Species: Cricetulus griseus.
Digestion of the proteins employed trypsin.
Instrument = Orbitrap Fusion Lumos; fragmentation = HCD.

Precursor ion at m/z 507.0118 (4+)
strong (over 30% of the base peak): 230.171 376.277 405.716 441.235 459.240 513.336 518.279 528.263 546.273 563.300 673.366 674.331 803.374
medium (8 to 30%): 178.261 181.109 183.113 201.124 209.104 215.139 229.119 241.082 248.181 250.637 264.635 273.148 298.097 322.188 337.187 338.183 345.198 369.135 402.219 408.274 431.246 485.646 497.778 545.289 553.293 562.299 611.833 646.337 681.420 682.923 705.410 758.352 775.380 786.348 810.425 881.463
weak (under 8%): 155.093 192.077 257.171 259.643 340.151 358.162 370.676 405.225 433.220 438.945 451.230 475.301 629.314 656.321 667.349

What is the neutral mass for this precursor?
Result 2024.018 Da; calc: (m/z − 1.00728) × 4.

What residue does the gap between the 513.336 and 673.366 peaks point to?
The distance between the peaks is 160.030, which fits the residue mass of cysteine (C) with carbamidomethylation, 160.031.

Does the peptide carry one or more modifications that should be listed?
Yes, it bears a TMT 6/10/11-plex tag on the N-terminus, carbamidomethylation on C12 and a TMT 6/10/11-plex tag on K14.

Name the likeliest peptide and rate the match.
[TMT6plex]-DGGSQEVEIAHC[Carbamidomethyl]HK[TMT6plex] (0.99)

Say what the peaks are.
y1 +K[TMT6plex] (376.277); y2 +H (513.336); y2++ (257.171); y3 +C[Carbamidomethyl] (673.366); y3++ (337.187); y4 +H (810.425); y4++ (405.716); y5 +A (881.463); y5++ (441.235); y6++ +I (497.778); y7++ +E (562.299); y8++ +V (611.833); b1 +[TMT6plex]-D (345.198); b2 +G (402.219); b3 +G (459.240); b4 +S (546.273); b5 +Q (674.331); b6 +E (803.374); y7-H2O++ (553.293); y9-H2O++ (667.349); y11-NH3++ (775.380); b4-H2O (528.263); b5-H2O (656.321); b6-NH3 (786.348); a3 (431.246); a4 (518.279); a5 (646.337); internal AH-CO (181.109); internal EV-CO (201.124); internal AH (209.104); internal EV (229.119); internal HC[Carbamidomethyl] (298.097); internal IAH (322.188); internal EVE-H2O (340.151); internal EVE (358.162); internal AHC[Carbamidomethyl] (369.135); internal EIAH (451.230); cleaved tag (230.171)

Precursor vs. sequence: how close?
With a calculated m/z of 507.0111, the error comes to +1.5 ppm.

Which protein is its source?
cAMP-dependent protein kinase type II-alpha regulatory subunit (H671_4g13289, A0A061I570), residues 540 to 553 (not unique: other genes encoding it, 2).

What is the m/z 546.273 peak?
The signal at m/z 546.273 is annotated b4: the first 4 residues (DGGS), charge 1+.

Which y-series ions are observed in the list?
y1, y2, y3, y4, y5, y6, y7 and y8.